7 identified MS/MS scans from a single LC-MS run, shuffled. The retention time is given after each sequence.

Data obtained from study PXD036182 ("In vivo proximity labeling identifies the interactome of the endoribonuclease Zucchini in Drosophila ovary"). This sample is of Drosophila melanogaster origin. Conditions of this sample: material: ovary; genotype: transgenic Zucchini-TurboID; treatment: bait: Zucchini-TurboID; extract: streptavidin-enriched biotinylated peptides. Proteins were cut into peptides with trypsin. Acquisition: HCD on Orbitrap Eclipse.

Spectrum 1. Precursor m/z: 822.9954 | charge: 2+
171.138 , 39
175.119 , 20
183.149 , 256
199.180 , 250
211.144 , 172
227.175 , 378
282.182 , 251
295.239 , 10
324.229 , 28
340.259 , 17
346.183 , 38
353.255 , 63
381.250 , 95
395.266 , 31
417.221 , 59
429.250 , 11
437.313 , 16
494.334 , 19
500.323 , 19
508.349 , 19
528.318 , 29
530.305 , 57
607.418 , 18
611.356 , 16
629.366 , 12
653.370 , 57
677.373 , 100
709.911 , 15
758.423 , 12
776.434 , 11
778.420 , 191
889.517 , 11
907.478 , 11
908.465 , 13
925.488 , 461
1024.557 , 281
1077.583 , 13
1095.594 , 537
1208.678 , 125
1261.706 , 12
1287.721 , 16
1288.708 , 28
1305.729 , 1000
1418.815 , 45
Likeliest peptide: LLIPIAVFTFLAGNR 99%
Assigned peaks: y(1)+ at 175.119, y(3)+ at 346.183, y(4)+ at 417.221, y(5)+ at 530.305, y(6)+ at 677.373, y(7)+ at 778.420, y(8)+ at 925.488, y(9)+ at 1024.557, y(10)+ at 1095.594, y(11)+ at 1208.678, y(12)+ at 1305.729, y(12)++ at 653.370, y(13)+ at 1418.815, y(13)++ at 709.911, b(2)+ at 227.175, b(3)+ at 340.259, b(4)+ at 437.313, y(8)-H2O+ at 907.478, y(8)-NH3+ at 908.465, y(10)-H2O+ at 1077.583, y(12)-H2O+ at 1287.721, y(12)-NH3+ at 1288.708, a(2)+ at 199.180, int. IP-CO at 183.149, int. IP at 211.144, int. PIA at 282.182, int. LIP at 324.229, int. PIAV at 381.250, int. IPIA at 395.266, int. PIAVF at 528.318, int. PIAVFT at 629.366
Retention time: 104.5 min

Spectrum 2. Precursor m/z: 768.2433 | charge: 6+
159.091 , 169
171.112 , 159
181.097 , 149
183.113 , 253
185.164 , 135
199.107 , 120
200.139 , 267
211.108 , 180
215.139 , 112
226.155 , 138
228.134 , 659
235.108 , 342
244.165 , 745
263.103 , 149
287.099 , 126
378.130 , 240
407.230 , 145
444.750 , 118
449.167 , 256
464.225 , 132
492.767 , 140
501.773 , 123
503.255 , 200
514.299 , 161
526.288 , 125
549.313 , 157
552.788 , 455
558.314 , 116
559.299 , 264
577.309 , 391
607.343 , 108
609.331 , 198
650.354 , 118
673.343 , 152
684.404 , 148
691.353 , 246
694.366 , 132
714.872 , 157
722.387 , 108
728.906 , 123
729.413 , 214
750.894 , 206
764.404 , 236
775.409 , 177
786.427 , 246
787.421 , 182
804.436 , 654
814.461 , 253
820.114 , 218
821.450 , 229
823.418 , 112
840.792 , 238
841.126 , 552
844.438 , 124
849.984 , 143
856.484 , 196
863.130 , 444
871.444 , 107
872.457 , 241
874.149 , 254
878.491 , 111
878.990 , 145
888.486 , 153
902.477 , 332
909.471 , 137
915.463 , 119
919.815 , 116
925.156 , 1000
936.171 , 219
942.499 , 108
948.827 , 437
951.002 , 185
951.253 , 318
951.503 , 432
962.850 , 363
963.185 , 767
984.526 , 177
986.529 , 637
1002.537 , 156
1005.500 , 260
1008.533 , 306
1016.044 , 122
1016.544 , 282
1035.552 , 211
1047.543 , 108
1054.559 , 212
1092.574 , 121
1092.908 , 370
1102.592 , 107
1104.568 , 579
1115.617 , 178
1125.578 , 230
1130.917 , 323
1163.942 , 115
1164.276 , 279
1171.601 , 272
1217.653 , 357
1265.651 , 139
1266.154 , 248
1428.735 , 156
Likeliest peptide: INPQHTIPTLVDNGFALWESRAIQVYLVEKYGKTDSLYPK 99%
Assigned peaks: y(2)+ at 244.165, y(3)+ at 407.230, y(5)+ at 607.343, y(7)+ at 823.418, y(9)+ at 1008.533, y(10)+ at 1171.601, y(11)++ at 650.354, y(12)+ at 1428.735, y(12)++ at 714.872, y(13)++ at 764.404, y(15)++ at 902.477, y(17)++ at 1016.044, y(21)+++ at 820.114, y(22)+++ at 863.130, y(23)+++ at 925.156, y(24)+++ at 962.850, y(25)+++ at 986.529, y(26)+++ at 1035.552, y(27)+++ at 1054.559, y(28)+++ at 1092.574, y(29)+++ at 1130.917, y(30)+++ at 1163.942, b(2)+ at 228.134, b(6)+ at 691.353, b(7)+ at 804.436, b(9)+ at 1002.537, b(9)++ at 501.773, b(10)+ at 1115.617, b(10)++ at 558.314, b(13)++ at 722.387, b(14)++ at 750.894, y(2)-H2O+ at 226.155, b(2)-NH3+ at 211.108, b(6)-H2O+ at 673.343, b(7)-H2O+ at 786.427, b(9)-H2O+ at 984.526, b(9)-H2O++ at 492.767, b(10)-H2O++ at 549.313, a(2)+ at 200.139, int. PT-CO at 171.112, int. PT-H2O at 181.097, int. PT at 199.107, int. TI at 215.139, int. DNG at 287.099, int. PQHT at 464.225, int. PTLVD at 526.288, int. PQHTI at 577.309, imm. W at 159.091, y(24)+++ 13C at 963.185, y(17)++ 13C at 1016.544, y(28)+++ 13C at 1092.908, y(30)+++ 13C at 1164.276
Retention time: 70.3 min

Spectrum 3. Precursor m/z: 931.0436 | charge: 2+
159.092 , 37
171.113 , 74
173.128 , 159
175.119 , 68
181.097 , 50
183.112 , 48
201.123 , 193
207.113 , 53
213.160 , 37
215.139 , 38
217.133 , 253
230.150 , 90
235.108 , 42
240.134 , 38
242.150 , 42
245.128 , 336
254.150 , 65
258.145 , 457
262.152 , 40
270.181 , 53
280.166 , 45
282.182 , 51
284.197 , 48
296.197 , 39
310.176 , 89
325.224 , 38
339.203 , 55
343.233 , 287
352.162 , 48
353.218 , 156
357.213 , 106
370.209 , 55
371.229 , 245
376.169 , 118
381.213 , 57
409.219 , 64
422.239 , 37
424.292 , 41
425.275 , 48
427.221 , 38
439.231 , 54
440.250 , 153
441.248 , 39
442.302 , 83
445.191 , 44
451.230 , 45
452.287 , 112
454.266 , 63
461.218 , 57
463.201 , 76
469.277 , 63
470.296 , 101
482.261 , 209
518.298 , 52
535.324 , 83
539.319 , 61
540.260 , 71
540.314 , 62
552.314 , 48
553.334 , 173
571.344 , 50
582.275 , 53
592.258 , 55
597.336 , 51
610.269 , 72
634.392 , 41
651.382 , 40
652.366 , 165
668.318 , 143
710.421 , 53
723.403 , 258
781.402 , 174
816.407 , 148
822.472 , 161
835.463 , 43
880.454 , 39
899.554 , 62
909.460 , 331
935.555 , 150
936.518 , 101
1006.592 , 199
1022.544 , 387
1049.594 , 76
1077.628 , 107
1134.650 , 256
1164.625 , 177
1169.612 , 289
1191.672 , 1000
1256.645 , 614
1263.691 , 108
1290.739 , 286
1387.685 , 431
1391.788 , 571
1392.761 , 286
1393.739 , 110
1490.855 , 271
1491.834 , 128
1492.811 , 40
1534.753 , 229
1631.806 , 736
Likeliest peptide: SLGIVTVGGAALVAGITAYK 99%
Assigned peaks: y(2)+ at 310.176, y(3)+ at 381.213, y(4)+ at 482.261, y(6)+ at 652.366, y(7)+ at 723.403, y(8)+ at 822.472, y(9)+ at 935.555, y(10)+ at 1006.592, y(11)+ at 1077.628, y(11)++ at 539.319, y(12)+ at 1134.650, y(13)+ at 1191.672, y(14)+ at 1290.739, y(15)+ at 1391.788, y(16)+ at 1490.855, b(2)+ at 201.123, b(3)+ at 258.145, b(4)+ at 371.229, b(5)+ at 470.296, b(6)+ at 571.344, b(2)-H2O+ at 183.112, b(3)-H2O+ at 240.134, b(4)-H2O+ at 353.218, b(5)-H2O+ at 452.287, b(6)-H2O+ at 553.334, a(2)+ at 173.128, a(3)+ at 230.150, a(4)+ at 343.233, a(5)+ at 442.302, int. LG at 171.113, int. AY-CO at 207.113, int. IV at 213.160, int. IT at 215.139, int. AY at 235.108, int. AGI at 242.150, int. GIV at 270.181, int. LGI at 284.197, int. VTVG at 357.213
Retention time: 65.0 min

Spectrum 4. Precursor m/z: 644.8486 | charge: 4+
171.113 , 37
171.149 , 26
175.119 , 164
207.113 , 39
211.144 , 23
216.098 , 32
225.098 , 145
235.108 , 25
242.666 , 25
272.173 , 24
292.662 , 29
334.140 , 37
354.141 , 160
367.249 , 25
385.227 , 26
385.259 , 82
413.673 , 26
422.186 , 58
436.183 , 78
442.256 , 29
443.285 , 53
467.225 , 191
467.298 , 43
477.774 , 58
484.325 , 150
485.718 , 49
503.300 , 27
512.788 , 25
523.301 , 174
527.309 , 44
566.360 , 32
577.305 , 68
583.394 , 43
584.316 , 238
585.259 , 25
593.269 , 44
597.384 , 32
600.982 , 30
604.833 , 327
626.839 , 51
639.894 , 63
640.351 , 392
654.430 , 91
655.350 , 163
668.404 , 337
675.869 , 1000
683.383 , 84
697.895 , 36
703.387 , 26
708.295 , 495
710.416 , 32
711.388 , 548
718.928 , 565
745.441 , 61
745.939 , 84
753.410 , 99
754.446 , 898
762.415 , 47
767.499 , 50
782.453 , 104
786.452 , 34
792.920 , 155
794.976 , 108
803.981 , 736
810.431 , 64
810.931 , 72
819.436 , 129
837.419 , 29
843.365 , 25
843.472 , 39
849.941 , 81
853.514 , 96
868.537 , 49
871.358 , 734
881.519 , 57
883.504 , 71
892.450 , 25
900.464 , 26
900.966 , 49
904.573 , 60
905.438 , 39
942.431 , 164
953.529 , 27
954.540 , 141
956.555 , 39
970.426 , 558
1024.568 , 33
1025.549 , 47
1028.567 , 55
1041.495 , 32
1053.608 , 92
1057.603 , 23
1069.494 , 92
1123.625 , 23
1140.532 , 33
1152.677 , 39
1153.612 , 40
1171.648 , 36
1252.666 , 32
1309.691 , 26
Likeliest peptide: GRSYEDYVVATGFARHLAVPLVR 99%
Assigned peaks: y(1)+ at 175.119, y(4)+ at 484.325, y(4)++ at 242.666, y(5)+ at 583.394, y(6)+ at 654.430, y(8)+ at 904.573, y(10)++ at 566.360, y(11)++ at 639.894, y(12)++ at 668.404, y(13)++ at 718.928, y(14)++ at 754.446, y(14)+++ at 503.300, y(15)++ at 803.981, y(16)++ at 853.514, b(5)+ at 593.269, b(6)+ at 708.295, b(7)+ at 871.358, b(7)++ at 436.183, b(8)+ at 970.426, b(8)++ at 485.718, b(9)+ at 1069.494, b(10)+ at 1140.532, b(16)++ at 905.438, y(4)-NH3+ at 467.298, y(13)-NH3++ at 710.416, y(14)-H2O++ at 745.441, y(14)-NH3++ at 745.939, y(15)-H2O++ at 794.976, a(7)+ at 843.365, a(8)+ at 942.431, a(9)+ at 1041.495, parent-H2O++++ at 640.351, int. VA at 171.113, int. PL at 211.144
Retention time: 47.1 min

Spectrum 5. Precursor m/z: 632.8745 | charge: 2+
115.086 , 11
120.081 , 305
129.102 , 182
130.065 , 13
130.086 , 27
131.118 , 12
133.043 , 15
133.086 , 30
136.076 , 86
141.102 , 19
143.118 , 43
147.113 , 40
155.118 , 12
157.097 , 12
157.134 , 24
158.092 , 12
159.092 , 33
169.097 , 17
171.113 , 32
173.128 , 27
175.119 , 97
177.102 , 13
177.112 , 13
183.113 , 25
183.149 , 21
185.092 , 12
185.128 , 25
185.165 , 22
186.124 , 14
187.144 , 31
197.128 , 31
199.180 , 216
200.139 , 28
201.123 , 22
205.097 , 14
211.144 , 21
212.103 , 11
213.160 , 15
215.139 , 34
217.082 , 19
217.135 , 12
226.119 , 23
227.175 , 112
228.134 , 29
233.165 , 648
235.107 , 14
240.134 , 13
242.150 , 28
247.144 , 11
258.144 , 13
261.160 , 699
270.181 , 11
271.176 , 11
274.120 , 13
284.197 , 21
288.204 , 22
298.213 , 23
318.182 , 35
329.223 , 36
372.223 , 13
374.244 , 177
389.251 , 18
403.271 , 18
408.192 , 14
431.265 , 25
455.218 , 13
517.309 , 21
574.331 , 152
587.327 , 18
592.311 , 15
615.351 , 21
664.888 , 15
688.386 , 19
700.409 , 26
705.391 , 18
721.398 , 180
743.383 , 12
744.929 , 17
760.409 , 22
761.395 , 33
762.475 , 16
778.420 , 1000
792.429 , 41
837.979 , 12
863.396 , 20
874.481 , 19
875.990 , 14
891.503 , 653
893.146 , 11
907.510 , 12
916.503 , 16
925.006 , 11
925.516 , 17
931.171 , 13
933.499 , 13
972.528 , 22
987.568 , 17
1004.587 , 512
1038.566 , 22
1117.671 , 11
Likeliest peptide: FIIIGFGQTLR 99%
Assigned peaks: y(1)+ at 175.119, y(2)+ at 288.204, y(3)+ at 389.251, y(4)+ at 517.309, y(5)+ at 574.331, y(6)+ at 721.398, y(7)+ at 778.420, y(8)+ at 891.503, y(9)+ at 1004.587, y(10)+ at 1117.671, b(2)+ at 261.160, b(3)+ at 374.244, y(1)-NH3+ at 158.092, y(2)-NH3+ at 271.176, y(3)-NH3+ at 372.223, y(7)-H2O+ at 760.409, y(7)-NH3+ at 761.395, y(8)-NH3+ at 874.481, y(9)-NH3+ at 987.568, a(2)+ at 233.165, int. IG-CO at 143.118, int. IG at 171.113, int. GF-CO at 177.102, int. TL-CO at 187.144, int. TL-H2O at 197.128, int. II-CO at 199.180, int. GF at 205.097, int. TL at 215.139, int. II at 227.175, int. IIG at 284.197, int. IGF at 318.182, int. IIGF at 431.265, imm. F at 120.081
Retention time: 60.1 min

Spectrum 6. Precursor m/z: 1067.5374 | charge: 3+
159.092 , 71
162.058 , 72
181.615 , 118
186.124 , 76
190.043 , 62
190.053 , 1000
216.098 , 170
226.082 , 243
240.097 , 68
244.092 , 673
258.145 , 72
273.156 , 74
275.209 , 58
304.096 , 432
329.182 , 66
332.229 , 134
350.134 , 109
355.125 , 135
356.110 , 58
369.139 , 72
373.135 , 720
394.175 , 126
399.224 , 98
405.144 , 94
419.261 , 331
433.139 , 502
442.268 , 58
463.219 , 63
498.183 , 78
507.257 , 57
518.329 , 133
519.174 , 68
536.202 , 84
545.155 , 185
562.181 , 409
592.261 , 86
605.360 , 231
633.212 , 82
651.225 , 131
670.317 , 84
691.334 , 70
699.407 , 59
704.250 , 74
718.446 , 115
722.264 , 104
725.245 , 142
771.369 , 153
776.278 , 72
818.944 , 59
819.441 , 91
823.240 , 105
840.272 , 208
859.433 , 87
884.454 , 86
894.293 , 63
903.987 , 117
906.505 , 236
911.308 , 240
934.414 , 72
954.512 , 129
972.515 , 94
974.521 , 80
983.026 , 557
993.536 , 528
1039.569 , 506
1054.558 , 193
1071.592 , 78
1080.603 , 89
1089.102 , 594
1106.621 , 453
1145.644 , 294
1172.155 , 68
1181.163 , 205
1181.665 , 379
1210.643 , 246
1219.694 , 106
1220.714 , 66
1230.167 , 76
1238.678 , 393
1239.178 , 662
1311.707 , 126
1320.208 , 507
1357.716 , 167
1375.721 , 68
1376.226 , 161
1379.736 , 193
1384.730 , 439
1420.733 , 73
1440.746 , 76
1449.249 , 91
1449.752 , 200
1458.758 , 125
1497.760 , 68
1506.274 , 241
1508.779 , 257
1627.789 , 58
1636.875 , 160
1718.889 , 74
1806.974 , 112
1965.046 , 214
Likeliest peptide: [Acetyl]-M[Oxidation]NEEYDAIVLGTGLKEC[Carbamidomethyl]ILSGMLSVSGKK 99%
Assigned peaks: y(2)+ at 275.209, y(3)+ at 332.229, y(4)+ at 419.261, y(5)+ at 518.329, y(6)+ at 605.360, y(7)+ at 718.446, y(9)+ at 906.505, y(10)+ at 993.536, y(11)+ at 1106.621, y(13)+ at 1379.736, y(14)+ at 1508.779, y(15)+ at 1636.875, y(15)++ at 818.944, y(17)+ at 1806.974, y(17)++ at 903.987, y(18)++ at 954.512, y(19)+ at 1965.046, y(19)++ at 983.026, y(20)++ at 1039.569, y(21)++ at 1089.102, y(22)++ at 1145.644, y(23)++ at 1181.163, y(24)++ at 1238.678, y(25)++ at 1320.208, y(26)++ at 1384.730, y(27)++ at 1449.249, y(28)++ at 1506.274, b(1)+ at 190.053, b(2)+ at 304.096, b(3)+ at 433.139, b(4)+ at 562.181, b(5)+ at 725.245, b(6)+ at 840.272, b(7)+ at 911.308, y(19)-NH3++ at 974.521, y(23)-H2O++ at 1172.155, y(24)-NH3++ at 1230.167, y(25)-NH3++ at 1311.707, y(26)-H2O++ at 1375.721, y(26)-NH3++ at 1376.226, y(27)-NH3++ at 1440.746, y(28)-NH3++ at 1497.760, b(2)-CH4SO+ at 240.097, b(3)-CH4SO+ at 369.139, b(4)-CH4SO+ at 498.183, b(4)-NH3+ at 545.155, b(6)-NH3+ at 823.240, a(1)+ at 162.058, a(3)+ at 405.144, int. GK at 186.124, int. GTG at 216.098, int. NE-H2O at 226.082, int. NE at 244.092, int. KE at 258.145, int. SGK at 273.156, int. LGTG at 329.182, int. YDA at 350.134, int. NEE-H2O at 355.125, int. NEE at 373.135, int. DAIV at 399.224, int. YDAI at 463.219, int. NEEY at 536.202, y(15)++ 13C at 819.441, y(23)++ 13C at 1181.665, y(24)++ 13C at 1239.178, y(27)++ 13C at 1449.752
Retention time: 77.1 min

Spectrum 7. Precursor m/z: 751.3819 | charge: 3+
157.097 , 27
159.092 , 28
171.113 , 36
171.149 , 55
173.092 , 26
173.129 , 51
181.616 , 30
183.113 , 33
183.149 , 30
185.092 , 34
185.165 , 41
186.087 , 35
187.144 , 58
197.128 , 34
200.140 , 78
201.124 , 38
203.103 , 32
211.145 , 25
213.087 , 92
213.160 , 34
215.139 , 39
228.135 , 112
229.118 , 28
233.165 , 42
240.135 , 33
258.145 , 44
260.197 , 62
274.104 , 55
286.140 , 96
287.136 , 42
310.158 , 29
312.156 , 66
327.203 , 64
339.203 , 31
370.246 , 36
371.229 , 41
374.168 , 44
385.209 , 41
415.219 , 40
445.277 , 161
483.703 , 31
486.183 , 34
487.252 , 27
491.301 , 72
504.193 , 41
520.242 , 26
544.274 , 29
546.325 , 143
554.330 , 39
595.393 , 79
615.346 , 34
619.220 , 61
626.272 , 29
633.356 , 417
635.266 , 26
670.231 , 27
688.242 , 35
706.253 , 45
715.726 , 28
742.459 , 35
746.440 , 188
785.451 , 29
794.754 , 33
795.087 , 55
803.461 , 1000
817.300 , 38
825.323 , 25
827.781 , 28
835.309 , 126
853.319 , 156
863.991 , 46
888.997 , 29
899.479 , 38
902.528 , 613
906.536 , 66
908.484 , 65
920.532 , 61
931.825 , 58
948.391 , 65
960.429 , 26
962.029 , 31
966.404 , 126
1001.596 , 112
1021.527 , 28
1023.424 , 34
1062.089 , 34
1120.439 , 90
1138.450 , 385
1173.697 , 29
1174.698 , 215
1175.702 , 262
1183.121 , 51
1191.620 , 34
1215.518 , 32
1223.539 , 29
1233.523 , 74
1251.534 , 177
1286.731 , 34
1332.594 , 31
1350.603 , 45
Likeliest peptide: SGETEDSFIGDLVVGLSTGQIK 99%
Assigned peaks: y(2)+ at 260.197, y(4)+ at 445.277, y(5)+ at 546.325, y(6)+ at 633.356, y(7)+ at 746.440, y(8)+ at 803.461, y(9)+ at 902.528, y(10)+ at 1001.596, y(13)+ at 1286.731, b(3)+ at 274.104, b(5)+ at 504.193, b(6)+ at 619.220, b(7)+ at 706.253, b(8)+ at 853.319, b(9)+ at 966.404, b(10)+ at 1023.424, b(11)+ at 1138.450, b(12)+ at 1251.534, b(13)+ at 1350.603, y(3)-H2O+ at 370.246, y(3)-NH3+ at 371.229, y(8)-H2O+ at 785.451, b(5)-H2O+ at 486.183, b(7)-H2O+ at 688.242, b(8)-H2O+ at 835.309, b(9)-H2O+ at 948.391, b(11)-H2O+ at 1120.439, b(12)-H2O+ at 1233.523, b(13)-H2O+ at 1332.594, a(8)+ at 825.323, a(12)+ at 1223.539, int. VG at 157.097, int. IG at 171.113, int. LS-CO at 173.129, int. LS-H2O at 183.113, int. LV-CO at 185.165, int. GQ at 186.087, int. LS at 201.124, int. LV at 213.160, int. DL at 229.118, int. GLS-H2O at 240.135, int. GLS at 258.145, int. IGD at 286.140, int. TGQ at 287.136, int. STGQ at 374.168, int. GDLV at 385.209
Retention time: 76.9 min